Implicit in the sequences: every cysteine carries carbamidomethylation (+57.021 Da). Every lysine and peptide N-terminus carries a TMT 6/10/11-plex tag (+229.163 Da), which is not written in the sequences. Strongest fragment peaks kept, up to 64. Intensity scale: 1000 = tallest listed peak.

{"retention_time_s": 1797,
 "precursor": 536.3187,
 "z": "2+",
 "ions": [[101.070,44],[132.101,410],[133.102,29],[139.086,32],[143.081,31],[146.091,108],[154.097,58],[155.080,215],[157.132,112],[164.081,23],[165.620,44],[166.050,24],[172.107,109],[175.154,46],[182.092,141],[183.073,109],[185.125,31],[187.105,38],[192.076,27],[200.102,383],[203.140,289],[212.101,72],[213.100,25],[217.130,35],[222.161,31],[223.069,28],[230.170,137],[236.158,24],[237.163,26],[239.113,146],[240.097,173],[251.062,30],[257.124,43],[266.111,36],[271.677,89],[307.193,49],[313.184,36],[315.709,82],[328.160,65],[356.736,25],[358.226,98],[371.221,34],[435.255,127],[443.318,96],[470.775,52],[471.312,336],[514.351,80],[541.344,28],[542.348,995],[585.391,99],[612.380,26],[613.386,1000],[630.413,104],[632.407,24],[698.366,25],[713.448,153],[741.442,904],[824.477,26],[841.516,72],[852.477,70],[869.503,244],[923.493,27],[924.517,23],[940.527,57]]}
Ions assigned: b4 613.386, b3 542.348, b5 741.442, y1 132.101, internal AQ 200.102, b2 471.312, y2 203.140, b6 869.503, a5 713.448, whole tag 230.170, internal AQ-CO 172.107, a4 585.391, b1 358.226, a2 443.318, a3 514.351, b6-NH3 852.477, internal AQQ 328.160, Imm-Q 101.070, internal QQ 257.124, y3-H2O 313.184, internal AA 143.081
Proposed peptide: QLAAQQAL
Conf.: firm, 99%
Could also be: n/a
Theoretical neutral mass: 1070.6287 Da
Precursor mass error: -5.5 ppm
Bond coverage: 7 of 7
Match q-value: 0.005
Neutral mass: 1070.623 Da
Cleavage: one end was not made by the enzyme

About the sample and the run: The sample: organism: Haematococcus pluvialis; material: extracellular vesicles from culture medium; treatment: high light (350 µmol/m2/s) and sodium acetate (45 mM) stress; extract: exosome protein extraction kit, tryptic peptides; method: TMT labelling, HPLC fractionation, LC-MS/MS. The peptides result from digestion with trypsin.